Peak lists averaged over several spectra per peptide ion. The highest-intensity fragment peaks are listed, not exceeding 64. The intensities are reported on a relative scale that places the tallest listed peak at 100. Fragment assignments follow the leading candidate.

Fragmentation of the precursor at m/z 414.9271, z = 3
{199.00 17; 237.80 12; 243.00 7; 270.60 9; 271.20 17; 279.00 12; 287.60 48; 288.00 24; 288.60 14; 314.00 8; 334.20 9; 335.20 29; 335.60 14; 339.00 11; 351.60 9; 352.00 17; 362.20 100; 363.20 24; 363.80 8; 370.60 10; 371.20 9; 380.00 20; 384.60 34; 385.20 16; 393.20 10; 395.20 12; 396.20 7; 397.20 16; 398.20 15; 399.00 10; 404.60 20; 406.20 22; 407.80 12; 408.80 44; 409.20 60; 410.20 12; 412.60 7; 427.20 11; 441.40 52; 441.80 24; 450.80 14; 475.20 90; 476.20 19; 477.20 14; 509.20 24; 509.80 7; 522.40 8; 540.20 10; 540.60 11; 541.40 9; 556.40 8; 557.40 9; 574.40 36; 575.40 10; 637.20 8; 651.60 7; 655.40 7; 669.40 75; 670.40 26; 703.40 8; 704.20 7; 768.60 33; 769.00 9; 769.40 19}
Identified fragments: 270.60: b_5²⁺, 287.60: y_5²⁺, 335.20: b_6²⁺, 362.20: y_3, 363.20: y_3 iso1, 384.60: b_7²⁺, 408.80: y_7²⁺, 427.20: b_4, 441.40: b_8²⁺, 475.20: y_4, 476.20: y_4 iso1, 522.40: b_5-H2O, 574.40: y_5, 575.40: y_5 iso1, 669.40: b_6, 670.40: b_6 iso1, 703.40: y_6, 768.60: b_7
Assignment: LISLLEVLSQK (99%)
Elemental formula: C57H103N13O17 | Explained intensity: 51% | Residues the ladder does not order: L1-L4, S9-K11

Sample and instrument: organism=Danio rerio. The technique used to fragment the peptides was CID. Fragment masses are of low resolution, good to about 0.5 m/z.